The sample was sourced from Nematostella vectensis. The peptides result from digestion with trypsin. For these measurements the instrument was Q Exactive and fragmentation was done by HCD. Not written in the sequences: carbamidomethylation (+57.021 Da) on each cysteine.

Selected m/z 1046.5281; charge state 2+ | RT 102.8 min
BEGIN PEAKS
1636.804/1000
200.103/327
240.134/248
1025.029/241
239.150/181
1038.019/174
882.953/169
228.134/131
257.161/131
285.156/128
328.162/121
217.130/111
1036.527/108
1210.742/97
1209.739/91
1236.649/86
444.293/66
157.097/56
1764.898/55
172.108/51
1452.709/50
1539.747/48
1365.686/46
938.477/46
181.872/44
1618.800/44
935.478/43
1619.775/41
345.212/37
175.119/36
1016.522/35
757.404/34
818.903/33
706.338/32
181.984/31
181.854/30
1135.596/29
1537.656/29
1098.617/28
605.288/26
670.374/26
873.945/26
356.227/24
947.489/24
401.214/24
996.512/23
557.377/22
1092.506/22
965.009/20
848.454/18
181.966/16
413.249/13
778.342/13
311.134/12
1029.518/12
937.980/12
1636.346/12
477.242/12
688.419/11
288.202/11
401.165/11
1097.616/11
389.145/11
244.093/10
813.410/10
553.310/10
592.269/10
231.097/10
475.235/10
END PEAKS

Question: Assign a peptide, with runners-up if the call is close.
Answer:
  [Carbamyl]-GVQKPSSETVTSCMLGVLR [0.90]

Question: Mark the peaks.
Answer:
1636.80  y(15)
200.10  b(2)
1038.02  precursor-NH3 2+
882.95  y(16) 2+
228.13  internal-VQ
257.16  internal-QK
328.16  b(3)
1036.53  y(9)
1236.65  y(11)
444.29  y(4)
157.10  internal-GV
1764.90  y(16)
172.11  a(2)
1452.71  y(13)
1539.75  y(14)
1365.69  y(12)
938.48  y(17)-NH3 2+
1618.80  y(15)-H2O
935.48  y(8)
1619.78  y(15)-NH3
175.12  y(1)
818.90  y(15) 2+
1135.60  y(10)
873.95  y(16)-H2O 2+
356.23  internal-VQK
996.51  y(18) 2+
557.38  y(5)
848.45  y(7)
311.13  b(3)-NH3
937.98  y(17)-H2O 2+
688.42  y(6)
288.20  y(2)
401.17  internal-PSSE
553.31  b(5)
231.10  internal-ET

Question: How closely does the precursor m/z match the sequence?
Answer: With a calculated m/z of 1046.5299, the error comes to -1.7 ppm.